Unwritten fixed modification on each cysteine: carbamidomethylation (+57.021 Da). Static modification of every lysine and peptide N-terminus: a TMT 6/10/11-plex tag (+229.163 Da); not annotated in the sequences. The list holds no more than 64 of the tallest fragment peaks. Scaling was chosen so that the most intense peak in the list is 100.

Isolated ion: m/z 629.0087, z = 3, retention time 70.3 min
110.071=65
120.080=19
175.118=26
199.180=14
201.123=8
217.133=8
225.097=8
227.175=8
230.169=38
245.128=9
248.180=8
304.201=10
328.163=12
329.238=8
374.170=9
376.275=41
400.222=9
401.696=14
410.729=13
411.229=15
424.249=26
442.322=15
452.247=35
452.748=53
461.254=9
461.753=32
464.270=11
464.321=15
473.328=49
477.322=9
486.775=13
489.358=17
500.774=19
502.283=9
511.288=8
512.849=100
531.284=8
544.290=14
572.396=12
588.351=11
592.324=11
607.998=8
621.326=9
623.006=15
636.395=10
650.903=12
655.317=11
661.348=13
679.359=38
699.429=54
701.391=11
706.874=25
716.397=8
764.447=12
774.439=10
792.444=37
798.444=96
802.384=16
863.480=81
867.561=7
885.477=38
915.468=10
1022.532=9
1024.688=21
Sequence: SFQSLAHSPGLVAADR, probability 99%
Elemental formula: C80[13C]4H134N23[15N]O25 | Calculated monoisotopic mass: 1884.0057 Da | Bonds covered: 11 of 15 | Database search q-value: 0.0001 | Neutral mass: 1884.004 Da | Stretches of unproven order: S1-F2, V12-D15
Peak assignments: y_8 (798.444), b_6 (863.480), immonium H (110.071), b_4 (679.359), tag ion (230.169), y_9 (885.477), b_5 (792.444), y_1 (175.118), b_7^2+ (500.774), immonium F (120.080), p-18^3+ (623.006), b_8^2+ (544.290), b_4-18 (661.348), a_5 (764.447), b_2 (464.270), b_3 (592.324), y_7 (701.391), b_5-18 (774.439), b_10^2+ (621.326), y_10 (1022.532), y_5 (531.284)

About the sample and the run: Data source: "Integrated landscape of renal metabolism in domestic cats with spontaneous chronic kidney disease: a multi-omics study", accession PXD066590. The sample was taken from Felis catus. Experimental condition: material: kidney cortex. The digesting enzyme was trypsin. Data were collected on Orbitrap Fusion Lumos.